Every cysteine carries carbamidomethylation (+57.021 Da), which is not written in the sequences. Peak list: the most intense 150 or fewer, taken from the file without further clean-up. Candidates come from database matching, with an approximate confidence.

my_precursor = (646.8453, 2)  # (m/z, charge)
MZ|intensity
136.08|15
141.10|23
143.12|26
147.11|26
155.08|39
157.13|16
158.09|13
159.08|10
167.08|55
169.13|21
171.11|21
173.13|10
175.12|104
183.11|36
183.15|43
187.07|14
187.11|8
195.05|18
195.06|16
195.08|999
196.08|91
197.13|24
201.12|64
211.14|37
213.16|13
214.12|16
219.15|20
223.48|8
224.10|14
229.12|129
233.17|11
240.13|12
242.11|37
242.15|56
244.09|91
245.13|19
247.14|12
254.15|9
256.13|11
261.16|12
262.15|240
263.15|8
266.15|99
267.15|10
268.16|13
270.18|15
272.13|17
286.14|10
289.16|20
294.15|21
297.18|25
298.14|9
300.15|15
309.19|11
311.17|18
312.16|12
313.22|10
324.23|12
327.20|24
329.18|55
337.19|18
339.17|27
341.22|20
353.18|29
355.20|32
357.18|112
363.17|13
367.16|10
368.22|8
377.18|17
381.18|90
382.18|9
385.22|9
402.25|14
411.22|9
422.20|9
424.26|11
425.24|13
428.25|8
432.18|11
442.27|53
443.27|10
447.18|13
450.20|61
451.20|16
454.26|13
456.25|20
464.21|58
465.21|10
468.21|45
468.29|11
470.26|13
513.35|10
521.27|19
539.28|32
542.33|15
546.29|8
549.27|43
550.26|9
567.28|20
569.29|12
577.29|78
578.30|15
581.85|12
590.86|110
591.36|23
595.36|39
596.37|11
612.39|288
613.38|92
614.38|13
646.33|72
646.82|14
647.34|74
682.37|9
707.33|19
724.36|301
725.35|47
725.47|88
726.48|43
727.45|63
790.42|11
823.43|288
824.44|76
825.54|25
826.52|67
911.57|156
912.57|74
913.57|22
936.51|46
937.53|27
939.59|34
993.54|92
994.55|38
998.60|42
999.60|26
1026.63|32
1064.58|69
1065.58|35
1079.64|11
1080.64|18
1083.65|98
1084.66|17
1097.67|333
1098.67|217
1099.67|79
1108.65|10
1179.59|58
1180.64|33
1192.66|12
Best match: LDAGLVFLSDSR (almost certain)
Precursor error: -0.9 ppm; Explained intensity: 31%; Protein: Peptidase (Rmet_1050, Q1LPJ0); Precursor neutral mass: 1291.676 Da
Peak labels: 724.36 is y6 | 823.43 is y7 | 262.15 is y2 | 229.12 is b2 | 357.18 is b4 | 175.12 is y1 | 993.54 is y9 | 244.09 is internal-DAG | 577.29 is y5 | 824.44 is y7 isotope | 1064.58 is y10 | 201.12 is a2 | 464.21 is y4 | 1179.59 is y11 | 242.15 is internal-AGL | 329.18 is a4 | 442.27 is a5 | 936.51 is y8 | 994.55 is y9 isotope | 1065.58 is y10 isotope | 339.17 is b4-H2O | 341.22 is internal-AGLV | 707.33 is y6-NH3 | 245.13 is y2-NH3 | 377.18 is y3 | 270.18 is internal-GLV | 578.30 is y5 isotope | 300.15 is b3 | 470.26 is b5 | 447.18 is y4-NH3 | 158.09 is y1-NH3 | 465.21 is y4 isotope | 443.27 is a5 isotope | 263.15 is y2 isotope

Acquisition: Species of origin: Cupriavidus metallidurans CH34. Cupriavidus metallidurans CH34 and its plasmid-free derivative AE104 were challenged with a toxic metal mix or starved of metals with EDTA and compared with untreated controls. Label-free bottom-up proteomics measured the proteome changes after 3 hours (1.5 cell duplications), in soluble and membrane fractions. Experimental condition: medium: Tris-buffered mineral salt medium with sodium gluconate. The digest was prepared with trypsin. MS2 spectra: HCD, acquired on Orbitrap Exploris 480.